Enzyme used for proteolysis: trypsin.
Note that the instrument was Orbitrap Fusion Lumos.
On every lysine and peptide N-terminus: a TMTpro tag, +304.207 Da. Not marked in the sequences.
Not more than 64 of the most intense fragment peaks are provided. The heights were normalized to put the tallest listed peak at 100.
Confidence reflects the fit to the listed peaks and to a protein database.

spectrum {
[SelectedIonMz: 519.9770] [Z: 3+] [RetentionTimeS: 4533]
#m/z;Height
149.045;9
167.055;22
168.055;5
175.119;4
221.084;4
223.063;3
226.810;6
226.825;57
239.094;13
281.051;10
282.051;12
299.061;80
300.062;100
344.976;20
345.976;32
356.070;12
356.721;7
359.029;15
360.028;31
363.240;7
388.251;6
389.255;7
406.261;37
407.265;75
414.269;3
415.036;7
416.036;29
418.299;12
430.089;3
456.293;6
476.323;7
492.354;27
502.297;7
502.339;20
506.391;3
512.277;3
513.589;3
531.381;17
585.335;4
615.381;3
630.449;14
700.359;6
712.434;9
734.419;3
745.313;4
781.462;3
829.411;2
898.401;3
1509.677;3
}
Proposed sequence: ILVVEDEAPIR
Conf.: 0.90
Elemental formula: C64[13C]7H121N15[15N]2O21
Mass error: -0.4 ppm
Bonds covered: 8 of 10
Precursor neutral mass: 1556.909 Da
Fragment assignments: 175.12 = y_1+ | 418.30 = b_1+ | 456.29 = y_4+ | 531.38 = b_2+ | 585.34 = y_5+ | 630.45 = b_3+ | 700.36 = y_6+ | 829.41 = y_7+